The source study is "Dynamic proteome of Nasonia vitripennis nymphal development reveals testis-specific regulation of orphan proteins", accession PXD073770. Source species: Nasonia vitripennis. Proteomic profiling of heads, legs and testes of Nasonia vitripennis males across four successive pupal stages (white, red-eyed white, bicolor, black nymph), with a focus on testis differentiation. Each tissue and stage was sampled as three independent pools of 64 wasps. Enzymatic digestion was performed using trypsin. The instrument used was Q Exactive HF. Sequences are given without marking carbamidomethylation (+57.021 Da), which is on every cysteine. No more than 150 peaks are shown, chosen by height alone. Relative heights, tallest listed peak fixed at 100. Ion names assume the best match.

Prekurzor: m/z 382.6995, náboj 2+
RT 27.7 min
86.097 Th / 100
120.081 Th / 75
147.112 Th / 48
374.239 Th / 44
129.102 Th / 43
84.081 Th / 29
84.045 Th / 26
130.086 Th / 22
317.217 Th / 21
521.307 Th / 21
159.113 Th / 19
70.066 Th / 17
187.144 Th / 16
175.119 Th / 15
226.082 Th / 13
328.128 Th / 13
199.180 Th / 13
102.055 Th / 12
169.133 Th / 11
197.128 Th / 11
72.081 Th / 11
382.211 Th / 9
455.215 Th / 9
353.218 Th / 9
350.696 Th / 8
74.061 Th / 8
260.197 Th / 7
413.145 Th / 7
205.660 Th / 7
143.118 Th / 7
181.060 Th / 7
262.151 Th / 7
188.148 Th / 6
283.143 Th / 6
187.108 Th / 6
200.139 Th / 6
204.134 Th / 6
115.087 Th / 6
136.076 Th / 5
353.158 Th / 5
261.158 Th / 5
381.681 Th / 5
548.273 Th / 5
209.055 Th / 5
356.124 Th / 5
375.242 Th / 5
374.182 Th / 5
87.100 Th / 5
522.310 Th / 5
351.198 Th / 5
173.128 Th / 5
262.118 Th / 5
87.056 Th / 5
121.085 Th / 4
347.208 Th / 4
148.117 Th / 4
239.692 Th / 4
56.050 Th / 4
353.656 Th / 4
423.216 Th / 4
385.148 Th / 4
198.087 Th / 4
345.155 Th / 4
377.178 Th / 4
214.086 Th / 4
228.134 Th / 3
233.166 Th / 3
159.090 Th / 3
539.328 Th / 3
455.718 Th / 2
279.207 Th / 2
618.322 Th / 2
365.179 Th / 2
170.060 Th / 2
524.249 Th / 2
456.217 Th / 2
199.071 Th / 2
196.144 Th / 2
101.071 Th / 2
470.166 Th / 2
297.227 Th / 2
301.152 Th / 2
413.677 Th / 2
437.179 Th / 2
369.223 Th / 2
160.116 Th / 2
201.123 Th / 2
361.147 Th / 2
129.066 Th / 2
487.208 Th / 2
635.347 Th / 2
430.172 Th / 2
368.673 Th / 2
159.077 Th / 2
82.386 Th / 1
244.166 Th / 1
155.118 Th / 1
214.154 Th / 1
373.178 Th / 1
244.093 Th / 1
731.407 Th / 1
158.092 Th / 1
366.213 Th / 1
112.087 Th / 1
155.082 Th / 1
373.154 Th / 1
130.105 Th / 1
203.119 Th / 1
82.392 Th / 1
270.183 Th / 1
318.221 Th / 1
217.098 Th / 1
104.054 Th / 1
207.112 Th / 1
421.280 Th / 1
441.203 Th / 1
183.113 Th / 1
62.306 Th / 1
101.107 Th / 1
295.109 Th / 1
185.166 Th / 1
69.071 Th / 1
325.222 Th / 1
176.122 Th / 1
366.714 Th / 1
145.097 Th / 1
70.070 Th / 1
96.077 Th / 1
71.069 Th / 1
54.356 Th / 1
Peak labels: E-H2O immonium 84.045, K-NH3 immonium 84.081, L/I immonium 86.097, N immonium 87.056, L/I immonium M+1 87.100, K immonium 101.107, a1 102.055, F immonium 120.081, F immonium M+1 121.085, y1-H2O 129.102, y1-NH3 130.086, y1-H2O M+1 130.105, y1 147.112, y1 M+1 148.117, b2-H2O 226.082, internal GGI 228.134, b2 244.093, y2 260.197, y5++ 261.158, internal NF 262.118, y3 317.217, y3 M+1 318.221, b3-H2O 373.154, p-NH3++ 374.182, y4 374.239, y4 M+1 375.242, b4-H2O 430.172, y5 521.307, y5 M+1 522.310, y6-NH3 618.322, y6 635.347
Proposed peptide: ENFGGIK
Estimated confidence: confident, 99%
Close rivals: -
Mods: none
Monoisotopic mass: 763.3865 Da
Error: -2.6 ppm
Intensity explained: 56%
Protein's organism: Nasonia vitripennis
Residues whose order the peaks leave open: none